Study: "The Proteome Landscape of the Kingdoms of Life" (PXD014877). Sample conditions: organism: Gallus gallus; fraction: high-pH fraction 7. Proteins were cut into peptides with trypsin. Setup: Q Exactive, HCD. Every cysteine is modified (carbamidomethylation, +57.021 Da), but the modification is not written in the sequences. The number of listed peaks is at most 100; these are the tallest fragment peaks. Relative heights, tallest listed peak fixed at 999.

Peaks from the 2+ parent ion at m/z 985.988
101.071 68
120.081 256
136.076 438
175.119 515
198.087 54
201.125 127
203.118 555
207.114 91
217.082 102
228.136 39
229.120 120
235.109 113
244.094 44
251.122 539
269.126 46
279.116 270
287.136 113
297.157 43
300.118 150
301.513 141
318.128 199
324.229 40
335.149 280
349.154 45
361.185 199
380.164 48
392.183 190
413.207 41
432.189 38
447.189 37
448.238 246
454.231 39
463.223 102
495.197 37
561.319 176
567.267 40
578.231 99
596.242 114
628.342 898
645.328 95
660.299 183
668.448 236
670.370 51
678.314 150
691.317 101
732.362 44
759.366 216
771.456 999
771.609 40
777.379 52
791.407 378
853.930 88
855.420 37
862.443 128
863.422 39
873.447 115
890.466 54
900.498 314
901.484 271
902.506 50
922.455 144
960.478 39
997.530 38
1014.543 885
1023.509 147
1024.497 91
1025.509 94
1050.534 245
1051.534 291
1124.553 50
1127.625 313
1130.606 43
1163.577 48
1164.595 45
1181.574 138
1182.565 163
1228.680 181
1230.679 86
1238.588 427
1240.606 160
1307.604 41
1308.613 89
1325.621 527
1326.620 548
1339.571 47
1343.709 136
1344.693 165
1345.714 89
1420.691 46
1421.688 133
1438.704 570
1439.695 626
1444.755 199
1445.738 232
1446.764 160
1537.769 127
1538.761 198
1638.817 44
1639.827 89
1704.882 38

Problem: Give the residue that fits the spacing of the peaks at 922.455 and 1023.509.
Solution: Gap: 101.054 | Match: threonine (T) | Residue mass: 101.048

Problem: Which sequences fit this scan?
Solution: YGNVVLSGGTTM[+15.9949]FPGIADR [high, 99%]

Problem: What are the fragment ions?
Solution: {"imm(F)": 120.08, "imm(Y)": 136.08, "y1": 175.12, "y3": 361.19, "int(PGIAD)": 454.23, "y6": 628.34, "y8": 922.46, "y9": 1023.51, "y10": 1124.55, "y11": 1181.57, "y12": 1238.59, "y13-H2O": 1307.60, "y13-NH3": 1308.61, "y13": 1325.62, "b13-NH3": 1326.62, "y14-H2O": 1420.69, "y14-NH3": 1421.69, "y14": 1438.70, "y14 iso1": 1439.70, "y15": 1537.77, "y15 iso1": 1538.76}